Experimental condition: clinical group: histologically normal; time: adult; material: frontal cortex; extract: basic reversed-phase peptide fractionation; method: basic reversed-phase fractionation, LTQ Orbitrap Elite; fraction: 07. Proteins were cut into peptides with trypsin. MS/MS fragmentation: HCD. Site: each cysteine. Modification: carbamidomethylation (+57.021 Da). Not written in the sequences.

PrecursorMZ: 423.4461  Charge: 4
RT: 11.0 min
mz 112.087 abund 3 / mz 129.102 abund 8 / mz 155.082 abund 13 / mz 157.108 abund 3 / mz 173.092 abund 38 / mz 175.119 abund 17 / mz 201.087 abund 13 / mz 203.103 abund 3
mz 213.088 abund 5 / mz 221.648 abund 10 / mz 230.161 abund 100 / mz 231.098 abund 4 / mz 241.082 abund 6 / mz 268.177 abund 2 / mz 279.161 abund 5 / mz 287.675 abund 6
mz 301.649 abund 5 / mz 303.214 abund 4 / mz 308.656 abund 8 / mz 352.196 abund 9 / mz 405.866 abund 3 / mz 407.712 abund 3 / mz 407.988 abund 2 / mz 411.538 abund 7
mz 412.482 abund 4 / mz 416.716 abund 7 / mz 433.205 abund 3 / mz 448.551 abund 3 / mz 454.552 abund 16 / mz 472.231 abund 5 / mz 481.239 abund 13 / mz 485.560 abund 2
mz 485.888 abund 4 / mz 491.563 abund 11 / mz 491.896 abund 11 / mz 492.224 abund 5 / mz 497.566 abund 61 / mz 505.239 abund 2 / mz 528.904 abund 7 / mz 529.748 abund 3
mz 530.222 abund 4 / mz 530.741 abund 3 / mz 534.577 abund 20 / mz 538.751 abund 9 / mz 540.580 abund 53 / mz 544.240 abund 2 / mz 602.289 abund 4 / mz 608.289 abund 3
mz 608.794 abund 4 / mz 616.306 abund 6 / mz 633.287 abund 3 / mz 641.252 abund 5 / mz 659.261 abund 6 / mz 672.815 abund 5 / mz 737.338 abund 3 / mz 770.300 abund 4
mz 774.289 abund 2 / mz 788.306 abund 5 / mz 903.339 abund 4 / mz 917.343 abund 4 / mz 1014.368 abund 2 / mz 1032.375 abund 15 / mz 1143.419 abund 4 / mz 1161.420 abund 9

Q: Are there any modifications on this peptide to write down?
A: No, none.

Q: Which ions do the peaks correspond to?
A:
175.119: y1
230.161: y3^2
287.675: y4^2
352.196: y5^2
416.716: y6^2
481.239: y7^2
538.751: y8^2
411.538: y9^3
454.552: y10^3
497.566: y11^3
540.580: y12^3
201.087: b2
157.108: y1-H2O
221.648: y3-NH3^2
279.161: y4-NH3^2
407.712: y6-H2O^2
472.231: y7-H2O^2
529.748: y8-H2O^2
608.289: y9-NH3^2
672.815: y10-NH3^2
737.338: y11-NH3^2
173.092: a2
530.222: internal-EERD
544.240: internal-EEER
112.087: imm R-NH3
608.794: y9-NH3^2 13C

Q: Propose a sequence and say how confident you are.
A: AEEERDEEEDKRR
Chance of being right: 0.99
Close rivals: none close